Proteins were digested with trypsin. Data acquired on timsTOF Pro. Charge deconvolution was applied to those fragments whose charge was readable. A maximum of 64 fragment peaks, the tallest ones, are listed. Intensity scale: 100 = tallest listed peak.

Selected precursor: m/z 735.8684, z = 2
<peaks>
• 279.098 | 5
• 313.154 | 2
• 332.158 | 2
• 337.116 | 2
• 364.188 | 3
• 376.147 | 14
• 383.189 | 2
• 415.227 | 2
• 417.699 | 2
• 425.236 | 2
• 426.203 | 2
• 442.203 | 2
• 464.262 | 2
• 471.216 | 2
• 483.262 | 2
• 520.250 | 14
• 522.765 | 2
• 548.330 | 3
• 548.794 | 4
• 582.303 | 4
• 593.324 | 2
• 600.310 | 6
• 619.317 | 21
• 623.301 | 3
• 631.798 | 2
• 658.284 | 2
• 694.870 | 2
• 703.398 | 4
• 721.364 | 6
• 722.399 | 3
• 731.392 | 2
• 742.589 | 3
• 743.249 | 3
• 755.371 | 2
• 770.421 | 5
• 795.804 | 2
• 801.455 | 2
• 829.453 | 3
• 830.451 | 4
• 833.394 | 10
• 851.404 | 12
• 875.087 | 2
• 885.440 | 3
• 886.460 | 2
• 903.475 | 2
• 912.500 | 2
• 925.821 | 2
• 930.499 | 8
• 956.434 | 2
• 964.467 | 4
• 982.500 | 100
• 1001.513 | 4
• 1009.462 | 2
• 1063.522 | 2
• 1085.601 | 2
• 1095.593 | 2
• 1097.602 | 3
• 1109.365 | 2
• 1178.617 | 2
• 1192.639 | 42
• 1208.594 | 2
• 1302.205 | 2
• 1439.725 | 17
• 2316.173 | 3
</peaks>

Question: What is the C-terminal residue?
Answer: Leucine or isoleucine, written L/I.

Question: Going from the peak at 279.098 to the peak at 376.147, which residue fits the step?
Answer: The spacing of 97.049 matches proline (P), whose residue mass is 97.053.

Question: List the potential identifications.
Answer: DYPLPDVAHVTML (99%)

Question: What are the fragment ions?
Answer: 364.19 y3, 600.31 y5, 770.42 y7, 885.44 y8, 982.50 y9, 1095.59 y10, 1192.64 y11, 279.10 b2, 376.15 b3, 1208.59 b11, 582.30 y5-H2O, 471.22 b4-H2O, 383.19 internal PDVA, 425.24 internal LPDV, 520.25 internal PDVAH, 593.32 internal PLPDVA, 619.32 internal PDVAHV

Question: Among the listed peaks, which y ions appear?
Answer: y3, y5, y7, y8, y9, y10 and y11.

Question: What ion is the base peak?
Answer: The signal at m/z 982.500 corresponds to y9, namely the last 9 residues (PDVAHVTML), charge 1+.

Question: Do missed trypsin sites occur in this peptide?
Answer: No, none.